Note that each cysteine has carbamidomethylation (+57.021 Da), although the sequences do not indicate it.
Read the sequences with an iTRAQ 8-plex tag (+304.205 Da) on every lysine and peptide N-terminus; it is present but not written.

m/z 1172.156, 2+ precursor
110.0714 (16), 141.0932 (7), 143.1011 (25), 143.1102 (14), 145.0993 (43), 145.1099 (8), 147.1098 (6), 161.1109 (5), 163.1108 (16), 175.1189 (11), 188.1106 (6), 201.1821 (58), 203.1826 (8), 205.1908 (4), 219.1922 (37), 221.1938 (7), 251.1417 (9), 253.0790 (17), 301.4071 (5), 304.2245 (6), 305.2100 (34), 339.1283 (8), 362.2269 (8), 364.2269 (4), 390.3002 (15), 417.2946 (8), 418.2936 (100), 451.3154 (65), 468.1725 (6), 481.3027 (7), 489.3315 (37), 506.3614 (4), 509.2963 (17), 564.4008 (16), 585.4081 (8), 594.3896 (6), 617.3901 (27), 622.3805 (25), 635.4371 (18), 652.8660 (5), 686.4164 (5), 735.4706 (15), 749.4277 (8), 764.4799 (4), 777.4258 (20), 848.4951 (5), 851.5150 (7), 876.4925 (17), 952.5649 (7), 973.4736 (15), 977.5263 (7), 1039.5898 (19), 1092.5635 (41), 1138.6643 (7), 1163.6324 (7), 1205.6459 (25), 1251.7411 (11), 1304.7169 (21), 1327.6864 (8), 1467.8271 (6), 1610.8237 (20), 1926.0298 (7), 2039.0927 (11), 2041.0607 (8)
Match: IAQCVTDLVSTSEALK (0.99)
Monoisotopic mass: 2342.2977 Da
Share of listed intensity explained: 52%
Backbone bonds with an ion: 15 of 15
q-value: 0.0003
From protein: I/LWEQ domain-containing protein (C7M84_017129, A0A423SL96)
Organism: Penaeus vannamei
Residues whose order the peaks leave open: none
What each peak is:
y1: 451.3154
y2: 564.4008
y3: 635.4371
y4: 764.4799
y5: 851.5150
y6: 952.5649
y7: 1039.5898
y8: 1138.6643
y9: 1251.7411
y11: 1467.8271
y15: 1926.0298
b1: 418.2936
b2: 489.3315
b3: 617.3901
b4: 777.4258
b5: 876.4925
b6: 977.5263
b7: 1092.5635
b8: 1205.6459
b9: 1304.7169
a1: 390.3002
a4: 749.4277
a5: 848.4951
precursor-NH3(2+): 1163.6324
tag ion: 305.2100

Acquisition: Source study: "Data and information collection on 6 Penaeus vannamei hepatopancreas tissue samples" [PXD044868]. Taxon: Penaeus vannamei. Enzymatic digestion was performed using trypsin. For these measurements the instrument was Q Exactive HF.